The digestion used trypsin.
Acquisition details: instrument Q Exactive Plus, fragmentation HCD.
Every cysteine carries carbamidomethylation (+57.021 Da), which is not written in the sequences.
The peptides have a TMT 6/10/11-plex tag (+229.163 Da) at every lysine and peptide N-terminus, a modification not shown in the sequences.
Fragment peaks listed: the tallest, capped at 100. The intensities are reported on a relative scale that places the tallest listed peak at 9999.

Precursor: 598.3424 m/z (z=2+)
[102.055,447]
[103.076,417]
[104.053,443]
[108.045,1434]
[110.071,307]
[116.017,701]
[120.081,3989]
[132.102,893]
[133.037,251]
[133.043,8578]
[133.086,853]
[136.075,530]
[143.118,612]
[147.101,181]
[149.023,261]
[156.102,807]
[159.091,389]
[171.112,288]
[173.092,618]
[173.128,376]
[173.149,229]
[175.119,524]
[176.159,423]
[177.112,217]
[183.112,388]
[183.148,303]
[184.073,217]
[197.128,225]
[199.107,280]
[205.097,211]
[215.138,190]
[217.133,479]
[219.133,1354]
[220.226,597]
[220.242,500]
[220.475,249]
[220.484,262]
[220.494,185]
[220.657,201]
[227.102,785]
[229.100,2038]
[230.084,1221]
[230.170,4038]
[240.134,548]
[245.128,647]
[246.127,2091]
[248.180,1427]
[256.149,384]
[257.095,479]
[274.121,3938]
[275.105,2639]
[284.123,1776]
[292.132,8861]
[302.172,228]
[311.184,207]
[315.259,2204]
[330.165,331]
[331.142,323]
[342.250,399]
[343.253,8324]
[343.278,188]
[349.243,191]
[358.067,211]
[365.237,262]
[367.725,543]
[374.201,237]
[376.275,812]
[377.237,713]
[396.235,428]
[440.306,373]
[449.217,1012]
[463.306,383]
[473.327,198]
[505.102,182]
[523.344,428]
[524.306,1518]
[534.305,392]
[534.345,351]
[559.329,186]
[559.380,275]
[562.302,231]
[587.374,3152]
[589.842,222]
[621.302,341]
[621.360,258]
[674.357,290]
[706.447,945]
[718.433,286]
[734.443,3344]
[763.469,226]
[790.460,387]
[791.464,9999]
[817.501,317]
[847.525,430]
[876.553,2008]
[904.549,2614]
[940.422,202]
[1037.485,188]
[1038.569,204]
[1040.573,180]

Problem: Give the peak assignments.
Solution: 132.10 y1, 292.13 y2, 343.25 b1, 440.31 b2, 587.37 b3, 734.44 b4, 791.46 b5, 904.55 b6, 274.12 y2-H2O, 315.26 a1, 559.38 a3, 706.45 a4, 763.47 a5, 876.55 a6, 143.12 int(GI-CO), 171.11 int(GI), 205.10 int(FG), 217.13 int(PF-CO), 245.13 int(PF), 331.14 int(GIC), 449.22 int(PFFG), 562.30 int(PFFGI), 120.08 imm(F), 133.04 imm(C(cam)), 230.17 cleaved tag

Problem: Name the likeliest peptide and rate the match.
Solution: {"IPFFGICL": "near certain, 99%"}

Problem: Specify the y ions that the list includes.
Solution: y1 and y2.